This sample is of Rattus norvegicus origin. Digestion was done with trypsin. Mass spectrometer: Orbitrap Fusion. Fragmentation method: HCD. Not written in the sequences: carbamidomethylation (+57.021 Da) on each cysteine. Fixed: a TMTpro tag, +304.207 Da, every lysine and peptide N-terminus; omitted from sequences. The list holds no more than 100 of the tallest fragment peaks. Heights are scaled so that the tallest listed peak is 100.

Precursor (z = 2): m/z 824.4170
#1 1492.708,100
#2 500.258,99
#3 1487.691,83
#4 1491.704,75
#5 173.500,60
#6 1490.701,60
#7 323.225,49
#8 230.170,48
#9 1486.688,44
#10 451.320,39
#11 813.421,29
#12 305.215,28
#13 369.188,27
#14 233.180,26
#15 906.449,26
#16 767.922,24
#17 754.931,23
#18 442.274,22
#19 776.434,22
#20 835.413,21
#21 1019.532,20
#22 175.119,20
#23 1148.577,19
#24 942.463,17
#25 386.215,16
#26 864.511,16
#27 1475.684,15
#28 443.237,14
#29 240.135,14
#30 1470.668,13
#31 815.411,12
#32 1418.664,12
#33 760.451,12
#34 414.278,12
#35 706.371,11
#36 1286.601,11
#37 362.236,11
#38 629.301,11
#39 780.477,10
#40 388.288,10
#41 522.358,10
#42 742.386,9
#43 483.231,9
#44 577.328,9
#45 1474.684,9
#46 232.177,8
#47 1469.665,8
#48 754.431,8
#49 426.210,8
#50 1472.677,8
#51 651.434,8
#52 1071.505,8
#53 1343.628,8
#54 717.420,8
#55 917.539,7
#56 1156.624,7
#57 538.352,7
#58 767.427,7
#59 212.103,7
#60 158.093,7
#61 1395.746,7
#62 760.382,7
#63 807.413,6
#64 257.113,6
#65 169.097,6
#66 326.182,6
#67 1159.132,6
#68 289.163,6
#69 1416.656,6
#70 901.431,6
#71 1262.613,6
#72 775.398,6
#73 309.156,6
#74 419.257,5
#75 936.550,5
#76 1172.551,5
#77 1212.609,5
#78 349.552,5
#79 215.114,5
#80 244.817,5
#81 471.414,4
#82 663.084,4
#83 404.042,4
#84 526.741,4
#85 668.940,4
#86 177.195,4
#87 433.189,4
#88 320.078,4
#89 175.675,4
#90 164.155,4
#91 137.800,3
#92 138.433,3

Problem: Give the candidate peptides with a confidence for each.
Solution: GGGTEEAIEGGPGGR (very strong)

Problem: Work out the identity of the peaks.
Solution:
500.26	y6
813.42	y9
305.22	cleaved tag
369.19	y4-NH3
906.45	b7
835.41	b6
1019.53	b8
175.12	y1
1148.58	b9
942.46	y10
386.22	y4
443.24	y5
815.41	precursor-H2O^2
706.37	b5
1286.60	y14
362.24	b1
629.30	y7
742.39	y8
483.23	y6-NH3
577.33	b4
426.21	y5-NH3
1071.51	y11
212.10	GGP internal
158.09	y1-NH3
807.41	a6
289.16	y3
1262.61	b11
419.26	b2
1172.55	y12
215.11	y2-NH3

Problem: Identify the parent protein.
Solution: Taxilin gamma (Txlng, A0A0G2QC39), residues 13 to 27 (not unique: other genes encoding it, 1).

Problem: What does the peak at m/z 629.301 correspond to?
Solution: The peak at m/z 629.301 is assigned to y7, which represents the last 7 residues (EGGPGGR), charge 1+.